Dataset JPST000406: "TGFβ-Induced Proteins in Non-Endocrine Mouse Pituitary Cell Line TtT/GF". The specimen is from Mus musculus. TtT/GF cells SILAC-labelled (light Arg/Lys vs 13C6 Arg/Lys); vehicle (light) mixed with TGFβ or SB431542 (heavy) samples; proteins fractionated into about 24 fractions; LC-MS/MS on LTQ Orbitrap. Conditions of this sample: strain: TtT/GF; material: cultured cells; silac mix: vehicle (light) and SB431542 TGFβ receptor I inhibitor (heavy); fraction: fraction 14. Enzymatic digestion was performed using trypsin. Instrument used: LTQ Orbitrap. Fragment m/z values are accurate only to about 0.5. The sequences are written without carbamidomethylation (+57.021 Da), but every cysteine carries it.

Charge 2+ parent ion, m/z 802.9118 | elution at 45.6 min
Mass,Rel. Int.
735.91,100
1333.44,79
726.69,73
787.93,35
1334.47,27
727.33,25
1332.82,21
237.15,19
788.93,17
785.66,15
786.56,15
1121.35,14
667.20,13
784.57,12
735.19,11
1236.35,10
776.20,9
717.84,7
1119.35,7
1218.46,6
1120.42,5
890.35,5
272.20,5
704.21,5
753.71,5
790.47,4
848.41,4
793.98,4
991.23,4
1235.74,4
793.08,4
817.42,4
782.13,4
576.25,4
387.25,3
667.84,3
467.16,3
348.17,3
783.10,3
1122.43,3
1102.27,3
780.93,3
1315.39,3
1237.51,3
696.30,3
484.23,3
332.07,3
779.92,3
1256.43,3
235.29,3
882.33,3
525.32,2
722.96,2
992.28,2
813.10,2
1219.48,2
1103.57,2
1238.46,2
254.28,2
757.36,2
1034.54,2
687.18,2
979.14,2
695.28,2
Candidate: K[Label:13C(6)]HPDSSVNFAEFSK[Label:13C(6)] 0.99
Modified residues: a heavy SILAC label on K1 and a heavy SILAC label on K14; Precursor mass error: +3.6 ppm; Explained intensity: 52%; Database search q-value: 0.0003; Observed mass: 1603.809 Da
Fragment assignments:
* 467.16 = b4-NH3
* 484.23 = b4
* 667.20 = y12(2+)
* 726.69 = b13(2+) or y13-H2O(2+)
* 735.91 = y13(2+)
* 757.36 = b7
* 848.41 = y7
* 1121.35 = y10
* 1122.43 = y10 iso1
* 1236.35 = y11
* 1237.51 = y11 iso1
* 1315.39 = y12-H2O
* 1333.44 = y12
* 1334.47 = y12 iso1